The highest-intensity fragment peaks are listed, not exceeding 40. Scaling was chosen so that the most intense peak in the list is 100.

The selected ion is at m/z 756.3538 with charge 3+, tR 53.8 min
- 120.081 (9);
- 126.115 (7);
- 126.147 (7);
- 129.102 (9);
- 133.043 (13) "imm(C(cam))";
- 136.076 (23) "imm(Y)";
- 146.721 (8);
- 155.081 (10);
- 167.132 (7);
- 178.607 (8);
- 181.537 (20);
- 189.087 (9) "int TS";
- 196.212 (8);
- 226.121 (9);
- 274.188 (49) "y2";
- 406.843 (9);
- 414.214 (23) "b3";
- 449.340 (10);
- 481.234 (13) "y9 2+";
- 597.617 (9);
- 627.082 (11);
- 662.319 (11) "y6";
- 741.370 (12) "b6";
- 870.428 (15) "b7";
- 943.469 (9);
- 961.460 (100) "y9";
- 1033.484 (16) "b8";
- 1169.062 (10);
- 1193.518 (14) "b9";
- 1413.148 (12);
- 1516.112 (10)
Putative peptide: LHYPMVEYC[+57.0215]IPTTSGEDVR, 90%
Monoisotopic mass: 2266.0398 Da; Precursor mass error: -0.1 ppm; Share of listed intensity explained: 62%; Backbone bonds with an ion: 8 of 18; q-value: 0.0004; Protein match: Utrophin (Utrn, E9Q6R7); Residues: 3107-3125; Species: Mus musculus; Measured neutral mass: 2266.040 Da

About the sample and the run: The origin of the sample is Mus musculus. Conditions of this sample: material: liver extracellular matrix scaffold; genotype: wild type (Mfap2+/+ littermate); treatment: carbon tetrachloride (CCl4) injection; time: 8 weeks of CCl4; extract: decellularized insoluble matrix, in-solution digest. The peptides result from digestion with trypsin. Mass spectrometer LTQ Orbitrap Elite, fragmentation HCD.